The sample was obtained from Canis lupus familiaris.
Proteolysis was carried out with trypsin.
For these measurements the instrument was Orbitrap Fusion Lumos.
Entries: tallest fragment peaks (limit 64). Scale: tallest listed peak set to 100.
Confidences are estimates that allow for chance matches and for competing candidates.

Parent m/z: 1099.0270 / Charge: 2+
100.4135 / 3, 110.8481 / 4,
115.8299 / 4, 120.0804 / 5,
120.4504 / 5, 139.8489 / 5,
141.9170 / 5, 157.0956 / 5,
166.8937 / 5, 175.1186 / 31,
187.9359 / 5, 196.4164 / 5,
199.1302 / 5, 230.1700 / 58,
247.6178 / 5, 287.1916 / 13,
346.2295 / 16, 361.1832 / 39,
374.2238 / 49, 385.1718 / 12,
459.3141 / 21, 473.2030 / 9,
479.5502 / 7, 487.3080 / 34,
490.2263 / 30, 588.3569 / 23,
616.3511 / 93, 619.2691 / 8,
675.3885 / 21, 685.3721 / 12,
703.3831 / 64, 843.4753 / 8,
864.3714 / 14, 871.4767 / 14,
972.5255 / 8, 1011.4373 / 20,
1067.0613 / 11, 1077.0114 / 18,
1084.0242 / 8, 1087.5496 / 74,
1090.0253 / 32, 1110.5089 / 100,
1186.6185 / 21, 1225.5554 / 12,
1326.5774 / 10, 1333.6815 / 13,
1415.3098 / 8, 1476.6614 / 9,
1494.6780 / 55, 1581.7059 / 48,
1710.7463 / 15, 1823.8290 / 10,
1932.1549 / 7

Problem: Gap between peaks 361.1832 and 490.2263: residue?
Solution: Gap: 129.0431 | Match: glutamate (E) | Residue mass: 129.0426

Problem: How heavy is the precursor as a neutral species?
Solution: A neutral mass of 2196.039 Da follows from (m/z − 1.00728) × 2.

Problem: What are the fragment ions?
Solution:
mz,ion
175.1186,y1 +R
361.1832,y3 +GE
490.2263,y4 +E
619.2691,y5 +E
864.3714,y8 +GST
1011.4373,y9 +F
1110.5089,y10 +V
1326.5774,y12 +TD
1494.6780,y14 +PA
1581.7059,y15 +S
1710.7463,y16 +E
1823.8290,y17 +L
287.1916,b1 +(tmt)-G
374.2238,b2 +S
487.3080,b3 +L
616.3511,b4 +E
703.3831,b5 +S
871.4767,b7 +PA
972.5255,b8 +T
1087.5496,b9 +D
1186.6185,b10 +V
1333.6815,b11 +F
473.2030,y4-NH3
1476.6614,y14-H2O
685.3721,b5-H2O
346.2295,a2
459.3141,a3
588.3569,a4
675.3885,a5
843.4753,a7
1090.0253,precursor-H2O²⁺
385.1718,int ESPA
120.0804,immonium F
230.1700,whole tag

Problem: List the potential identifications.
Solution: (tmt)-GSLESPATDVFGSTEEGER
Match confidence: 99%
Runners-up: none

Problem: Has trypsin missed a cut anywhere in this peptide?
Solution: Zero missed sites.